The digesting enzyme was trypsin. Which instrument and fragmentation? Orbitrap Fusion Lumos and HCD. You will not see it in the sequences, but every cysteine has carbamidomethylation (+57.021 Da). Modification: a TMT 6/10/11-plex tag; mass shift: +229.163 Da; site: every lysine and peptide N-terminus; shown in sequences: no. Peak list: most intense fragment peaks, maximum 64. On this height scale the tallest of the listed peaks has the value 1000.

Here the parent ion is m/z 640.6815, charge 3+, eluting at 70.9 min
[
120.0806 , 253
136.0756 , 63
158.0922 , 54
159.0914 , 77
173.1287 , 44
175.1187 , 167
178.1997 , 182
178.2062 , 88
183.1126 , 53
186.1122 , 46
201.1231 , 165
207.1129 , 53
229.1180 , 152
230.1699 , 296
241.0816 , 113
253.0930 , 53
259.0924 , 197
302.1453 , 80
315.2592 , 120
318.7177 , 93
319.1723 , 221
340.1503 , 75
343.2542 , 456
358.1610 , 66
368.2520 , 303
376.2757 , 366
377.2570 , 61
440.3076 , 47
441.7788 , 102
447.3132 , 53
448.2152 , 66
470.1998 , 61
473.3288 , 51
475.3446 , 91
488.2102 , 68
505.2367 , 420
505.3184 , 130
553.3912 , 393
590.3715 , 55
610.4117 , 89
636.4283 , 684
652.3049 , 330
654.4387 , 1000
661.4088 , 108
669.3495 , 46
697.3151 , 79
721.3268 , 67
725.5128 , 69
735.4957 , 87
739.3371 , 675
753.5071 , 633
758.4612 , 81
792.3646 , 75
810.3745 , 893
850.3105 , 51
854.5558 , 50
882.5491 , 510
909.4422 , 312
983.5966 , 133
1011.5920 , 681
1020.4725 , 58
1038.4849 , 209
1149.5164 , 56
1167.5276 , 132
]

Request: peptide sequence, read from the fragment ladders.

The precursor at m/z 640.6815 with charge 3+ has a neutral mass of 1919.023 Da.

Reading from the C-terminal end, the y series starts at water plus a proton (19.018):
y1 175.1187: +156.1009 = R
y3 319.1723: +144.0536 = possibly G + S (order not shown)
y4 448.2152: +129.0429 = E
y5 505.2367: +57.0215 = G
y6 652.3049: +147.0682 = F
y7 739.3371: +87.0322 = S
y8 810.3745: +71.0374 = A
y9 909.4422: +99.0677 = V
y10 1038.4849: +129.0427 = E
y11 1167.5276: +129.0427 = E
Subtracting the last y ion from MH+: 752.50 = a gap, not read here

The b series goes from the N-terminus, and its starting value is a proton (1.007):
b1 343.2542: +342.2469 = L/I with the terminal +229.16
b2 440.3076: +97.0534 = P
b3 553.3912: +113.0836 = L/I
b4 654.4387: +101.0475 = T
b5 753.5071: +99.0684 = V
b6 882.5491: +129.0420 = E
b7 1011.5920: +129.0429 = E

These singly charged ions give only part of the sequence: LPLTVEEVASFGE<gap 144.0536>R. Mass does not tell L from I, so L stands for either.

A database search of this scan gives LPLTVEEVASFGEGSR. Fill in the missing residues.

GS accounts for the 144.0536 gap (calc. 144.053).
Total: 1919.020 Da calculated, 1919.023 Da from the precursor.

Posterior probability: 99%
Peak identities: y1 at 175.1187 | y3 at 319.1723 | y4 at 448.2152 | y5 at 505.2367 | y6 at 652.3049 | y7 at 739.3371 | y8 at 810.3745 | y9 at 909.4422 | y10 at 1038.4849 | y11 at 1167.5276 | b1 at 343.2542 | b2 at 440.3076 | b3 at 553.3912 | b4 at 654.4387 | b5 at 753.5071 | b6 at 882.5491 | b7 at 1011.5920 | y1-NH3 at 158.0922 | y3-NH3 at 302.1453 | y5-NH3 at 488.2102 | y7-H2O at 721.3268 | y8-H2O at 792.3646 | y10-H2O at 1020.4725 | y11-H2O at 1149.5164 | b4-H2O at 636.4283 | b5-H2O at 735.4957 | a1 at 315.2592 | a5 at 725.5128 | a6 at 854.5558 | a7 at 983.5966 | TV-CO internal at 173.1287 | TV-H2O internal at 183.1126 | TV internal at 201.1231 | VE internal at 229.1180 | EE-H2O internal at 241.0816 | EE internal at 259.0924 | VEE-H2O internal at 340.1503 | VEE internal at 358.1610 | PLTVEE internal at 669.3495 | immonium F at 120.0806 | tag ion at 230.1699